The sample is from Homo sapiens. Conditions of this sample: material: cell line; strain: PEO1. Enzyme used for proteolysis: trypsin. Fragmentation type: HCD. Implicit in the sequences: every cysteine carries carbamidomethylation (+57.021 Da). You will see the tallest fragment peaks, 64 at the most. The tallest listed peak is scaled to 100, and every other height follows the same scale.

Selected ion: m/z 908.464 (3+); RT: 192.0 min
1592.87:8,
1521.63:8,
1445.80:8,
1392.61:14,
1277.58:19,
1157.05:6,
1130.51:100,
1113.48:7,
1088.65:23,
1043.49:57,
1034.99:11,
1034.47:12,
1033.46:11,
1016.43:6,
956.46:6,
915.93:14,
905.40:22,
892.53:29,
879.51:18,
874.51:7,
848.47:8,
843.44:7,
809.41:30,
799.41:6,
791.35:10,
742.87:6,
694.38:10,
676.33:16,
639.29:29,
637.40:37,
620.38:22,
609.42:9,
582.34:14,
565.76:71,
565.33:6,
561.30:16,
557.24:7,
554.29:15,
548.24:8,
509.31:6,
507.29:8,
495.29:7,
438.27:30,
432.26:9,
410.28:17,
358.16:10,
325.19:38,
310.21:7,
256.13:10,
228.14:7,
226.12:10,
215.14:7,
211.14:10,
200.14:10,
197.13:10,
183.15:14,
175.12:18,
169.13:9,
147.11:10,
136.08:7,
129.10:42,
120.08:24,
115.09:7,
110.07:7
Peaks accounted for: 175.12 y1 | 432.26 y3 | 561.30 y4 | 676.33 y5 | 791.35 y6 | 905.40 y7 | 1033.46 y8 | 1130.51 y9 | 565.76 y9(2+) | 1277.58 y10 | 639.29 y10(2+) | 1392.61 y11 | 915.93 y15(2+) | 1043.49 y18(2+) | 1157.05 y20(2+) | 809.41 y21(3+) | 200.14 b2 | 410.28 b4 | 637.40 b6 | 892.53 b9 | 495.29 b10(2+) | 1088.65 b11 | 1445.80 b14 | 1592.87 b15 | 1016.43 y8-17 | 1113.48 y9-17 | 557.24 y9-17(2+) | 197.13 b4-17(2+) | 507.29 b5-17 | 620.38 b6-17 | 874.51 b9-18 | 183.15 int(PL-28) | 211.14 int(PL) | 226.12 int(PQ) | 228.14 int(LN) | 256.13 int(PGT) | 310.21 int(PVL) | 325.19 int(PLN) | 358.16 int(LED) | 438.27 int(PLNI) | 554.29 int(PVLED) | 565.33 int(PGTPVL) | 120.08 F immonium | 1034.47 y8 isotope
Interpretation: KAPLNIPGTPVLEDFPQNDDEKER selected as M+1
P(correct): 90%
Mods: none
Chemical formula: C119H188N32O41
Intensity explained: 80%
From protein: Condensin complex subunit 2 (NCAPH, Q15003)
Species: Homo sapiens
Measured neutral mass: 2722.370 Da (M+1 peak)